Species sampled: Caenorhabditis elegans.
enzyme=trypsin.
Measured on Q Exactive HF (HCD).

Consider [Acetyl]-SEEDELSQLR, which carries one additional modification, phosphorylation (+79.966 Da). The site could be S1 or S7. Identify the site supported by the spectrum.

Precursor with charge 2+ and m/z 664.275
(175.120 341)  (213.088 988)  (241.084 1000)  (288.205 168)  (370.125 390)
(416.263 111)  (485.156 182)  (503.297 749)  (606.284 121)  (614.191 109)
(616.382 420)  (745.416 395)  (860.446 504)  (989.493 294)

Position of the modification: S1. Written out: [Acetyl]-S[Phospho]EEDELSQLR. The ion evidence from y4 at 503.297, y5 at 616.382 and y7 at 860.446 matches a modified S1 and not a modification on S7.

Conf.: confident
Interpreted peaks:
- y1, 175.120
- y2, 288.205
- y3, 416.263
- y4, 503.297
- y5, 616.382
- y6, 745.416
- y7, 860.446
- y8, 989.493
- b2-H3PO4, 241.084
- b3-H3PO4, 370.125
- b4-H3PO4, 485.156
- b5-H3PO4, 614.191